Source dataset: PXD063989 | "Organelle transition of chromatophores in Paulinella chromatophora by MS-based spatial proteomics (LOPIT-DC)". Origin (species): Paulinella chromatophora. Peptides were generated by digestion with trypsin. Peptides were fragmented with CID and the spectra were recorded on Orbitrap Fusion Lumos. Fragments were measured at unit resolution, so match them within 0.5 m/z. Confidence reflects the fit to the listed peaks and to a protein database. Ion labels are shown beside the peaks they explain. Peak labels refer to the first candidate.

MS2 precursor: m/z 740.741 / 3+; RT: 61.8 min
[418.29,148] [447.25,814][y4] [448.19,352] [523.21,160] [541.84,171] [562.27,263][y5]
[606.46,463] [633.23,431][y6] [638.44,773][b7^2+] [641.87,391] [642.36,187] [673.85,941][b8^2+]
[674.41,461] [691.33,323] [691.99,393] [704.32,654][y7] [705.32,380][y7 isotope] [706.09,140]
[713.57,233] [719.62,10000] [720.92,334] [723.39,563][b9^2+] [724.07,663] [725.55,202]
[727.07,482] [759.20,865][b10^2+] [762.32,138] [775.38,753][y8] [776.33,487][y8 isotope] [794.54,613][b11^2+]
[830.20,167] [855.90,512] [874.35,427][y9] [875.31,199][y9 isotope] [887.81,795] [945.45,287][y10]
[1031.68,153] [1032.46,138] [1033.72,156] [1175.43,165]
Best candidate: [+229.1629]-M[+15.9949]K[+229.1629]TPLTEAVAAADSQGR, probability 0.99
Measured neutral mass: 2219.201 Da | Order not fixed by the main ion series: M1-E7, S14-R17